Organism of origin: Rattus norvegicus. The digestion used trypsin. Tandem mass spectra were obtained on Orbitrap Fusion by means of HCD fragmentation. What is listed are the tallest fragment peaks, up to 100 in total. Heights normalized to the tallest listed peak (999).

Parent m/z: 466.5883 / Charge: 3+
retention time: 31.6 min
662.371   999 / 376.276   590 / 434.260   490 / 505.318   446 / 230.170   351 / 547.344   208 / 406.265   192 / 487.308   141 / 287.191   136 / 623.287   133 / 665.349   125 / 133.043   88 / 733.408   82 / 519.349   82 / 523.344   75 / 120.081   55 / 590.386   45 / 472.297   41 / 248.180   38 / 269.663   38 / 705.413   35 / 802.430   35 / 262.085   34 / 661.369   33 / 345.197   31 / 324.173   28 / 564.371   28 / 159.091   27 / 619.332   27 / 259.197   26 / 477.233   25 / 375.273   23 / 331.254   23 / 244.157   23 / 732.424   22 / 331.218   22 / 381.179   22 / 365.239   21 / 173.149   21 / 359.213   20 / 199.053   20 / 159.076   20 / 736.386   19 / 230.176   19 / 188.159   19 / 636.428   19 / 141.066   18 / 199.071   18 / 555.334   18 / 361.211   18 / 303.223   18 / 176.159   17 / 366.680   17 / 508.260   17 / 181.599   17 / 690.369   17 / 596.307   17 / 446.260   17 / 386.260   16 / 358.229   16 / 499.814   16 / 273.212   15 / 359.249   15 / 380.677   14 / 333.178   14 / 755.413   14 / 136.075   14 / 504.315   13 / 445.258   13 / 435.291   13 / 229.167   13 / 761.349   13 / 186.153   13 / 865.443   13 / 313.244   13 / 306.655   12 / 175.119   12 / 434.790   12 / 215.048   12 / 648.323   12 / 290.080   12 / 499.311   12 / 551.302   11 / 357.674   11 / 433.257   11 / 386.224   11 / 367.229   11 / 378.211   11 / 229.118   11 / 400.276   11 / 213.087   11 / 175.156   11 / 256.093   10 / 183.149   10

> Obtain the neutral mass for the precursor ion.
In daltons, 1396.743, from (m/z − 1.00728) × 3.

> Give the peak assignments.
376.276 -> y1 | 505.318 -> y2 | 665.349 -> y3 | 333.178 -> y3²⁺ | 736.386 -> y4 | 287.191 -> b1 | 434.260 -> b2 | 547.344 -> b3 | 662.371 -> b4 | 733.408 -> b5 | 359.249 -> y1-NH3 | 487.308 -> y2-H2O | 244.157 -> y2-H2O²⁺ | 648.323 -> y3-NH3 | 324.173 -> y3-H2O²⁺ | 259.197 -> a1 | 406.265 -> a2 | 519.349 -> a3 | 705.413 -> a5 | 229.118 -> int(LD) | 262.085 -> int(C(cam)E-CO) | 290.080 -> int(C(cam)E) | 120.081 -> immonium F | 133.043 -> immonium C(cam) | 230.170 -> cleaved tag

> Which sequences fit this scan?
* (tmt)-GFLDAC(cam)EK(tmt) (99%)

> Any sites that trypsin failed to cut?
Count: 0.

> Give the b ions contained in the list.
b1, b2, b3, b4 and b5.

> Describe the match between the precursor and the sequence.
Expected m/z 466.5882; deviation +0.3 ppm.